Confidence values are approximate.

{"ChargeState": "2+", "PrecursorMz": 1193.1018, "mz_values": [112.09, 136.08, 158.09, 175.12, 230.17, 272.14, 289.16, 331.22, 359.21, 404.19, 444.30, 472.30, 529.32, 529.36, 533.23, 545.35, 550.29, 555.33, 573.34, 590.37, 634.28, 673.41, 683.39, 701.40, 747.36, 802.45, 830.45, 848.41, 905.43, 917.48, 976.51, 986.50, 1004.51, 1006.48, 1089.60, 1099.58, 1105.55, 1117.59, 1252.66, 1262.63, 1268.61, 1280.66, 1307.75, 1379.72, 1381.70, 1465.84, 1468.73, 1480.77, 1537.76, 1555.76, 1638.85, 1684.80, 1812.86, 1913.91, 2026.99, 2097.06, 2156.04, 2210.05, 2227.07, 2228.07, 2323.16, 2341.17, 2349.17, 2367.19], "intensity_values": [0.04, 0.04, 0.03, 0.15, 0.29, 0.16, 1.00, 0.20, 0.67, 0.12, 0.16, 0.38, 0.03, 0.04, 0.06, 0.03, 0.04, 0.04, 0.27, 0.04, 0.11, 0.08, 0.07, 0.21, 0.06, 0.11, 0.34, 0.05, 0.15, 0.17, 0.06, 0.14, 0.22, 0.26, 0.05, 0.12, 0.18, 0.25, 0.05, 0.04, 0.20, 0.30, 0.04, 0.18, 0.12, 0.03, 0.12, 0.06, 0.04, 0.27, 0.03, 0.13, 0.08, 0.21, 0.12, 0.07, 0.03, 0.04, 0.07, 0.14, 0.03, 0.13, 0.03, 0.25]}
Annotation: 112.09 imm. R-NH3; 136.08 imm. Y; 158.09 y1-NH3; 175.12 y1; 230.17 cleaved tag; 272.14 y2-NH3; 289.16 y2; 331.22 a1; 359.21 b1; 404.19 y3; 444.30 a2; 472.30 b2; 533.23 y4; 545.35 a3; 555.33 b3-H2O; 573.34 b3; 634.28 y5; 673.41 a4; 683.39 b4-H2O; 701.40 b4; 747.36 y6; 802.45 a5; 830.45 b5; 848.41 y7; 905.43 y8; 917.48 b6; 976.51 a7; 986.50 b7-H2O; 1004.51 b7; 1006.48 y9; 1089.60 a8; 1099.58 b8-H2O; 1105.55 y10; 1117.59 b8; 1252.66 a9; 1268.61 y11; 1280.66 b9; 1379.72 b10; 1381.70 y12; 1468.73 y13; 1480.77 b11; 1537.76 y14-H2O; 1555.76 y14; 1638.85 b13; 1684.80 y15; 1812.86 y16; 1913.91 y17; 2026.99 y18; 2097.06 b17
Peptide call: [+229.1629]-EITQESSLYVTGTITEDNR (very strong, 99%)
Modifications: a TMT 6/10/11-plex tag on the N-terminus | Elemental formula: C98[13C]4H166N25[15N]O39 | Calculated mass: 2384.1910 Da | Matched intensity: 89% | Neutral mass: 2384.189 Da | Residues whose order the peaks leave open: none

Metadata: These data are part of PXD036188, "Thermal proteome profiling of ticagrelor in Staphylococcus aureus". The specimen is from Staphylococcus aureus. Experimental condition: tmt mix: ticagrelor doses and temperatures (2D thermal proteome profiling). Proteins were digested with trypsin. Measurements were performed with Q Exactive as the instrument.